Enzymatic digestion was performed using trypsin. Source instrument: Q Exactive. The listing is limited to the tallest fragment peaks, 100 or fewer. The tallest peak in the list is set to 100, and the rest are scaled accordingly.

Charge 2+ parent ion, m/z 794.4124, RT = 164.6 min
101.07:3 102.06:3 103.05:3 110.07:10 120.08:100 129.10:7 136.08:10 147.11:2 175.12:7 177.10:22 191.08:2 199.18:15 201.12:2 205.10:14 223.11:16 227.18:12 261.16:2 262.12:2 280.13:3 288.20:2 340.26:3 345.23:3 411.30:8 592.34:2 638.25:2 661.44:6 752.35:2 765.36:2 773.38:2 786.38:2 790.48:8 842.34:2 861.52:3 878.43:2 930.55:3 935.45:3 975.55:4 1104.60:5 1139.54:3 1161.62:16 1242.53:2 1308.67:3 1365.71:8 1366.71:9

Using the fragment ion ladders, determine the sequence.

The precursor ion (m/z 794.4124, charge 2+) has a neutral mass of 1586.810 Da.

The b-ion series, read from the N-terminus, with a start of 1.007 (one proton):
b2 227.18: +226.17 = perhaps L/I + L/I
b3 340.26: +113.08 = L/I
b4 411.30: +71.04 = A
b6 661.44: +250.14 = maybe H + L/I; order not shown
b7 790.48: +129.04 = E
b8 861.52: +71.04 = A
b9 975.55: +114.03 = N
b10 1104.60: +129.05 = E
b11 1161.62: +57.02 = G
b13 1365.71: +204.09 = maybe F + G; order not shown
What is left from the last b ion to MH+ less water: 204.10 = maybe F + G; order not shown

Sequence with mass gaps: [gap 226.17]LA[gap 250.14]EANEG[gap 204.09][gap 204.10]. L is written for L/I.

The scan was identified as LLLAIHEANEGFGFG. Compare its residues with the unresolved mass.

226.17 Da is LL, whose residues add up to 226.168.
250.14 Da is IH, whose residues add up to 250.143.
204.09 Da is FG, whose residues add up to 204.090.
204.10 Da is FG, whose residues add up to 204.090.
Calculated mass 1586.809 Da; observed 1586.810 Da.

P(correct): 99%
Matched peaks: [(223.11, "y(2)"), (280.13, "y(3)"), (227.18, "b(2)"), (340.26, "b(3)"), (411.30, "b(4)"), (661.44, "b(6)"), (790.48, "b(7)"), (861.52, "b(8)"), (975.55, "b(9)"), (1104.60, "b(10)"), (1161.62, "b(11)"), (1365.71, "b(13)"), (205.10, "y(2)-H2O"), (262.12, "y(3)-H2O"), (199.18, "a(2)"), (102.06, "E immonium"), (110.07, "H immonium"), (120.08, "F immonium"), (1366.71, "b(13) iso1")]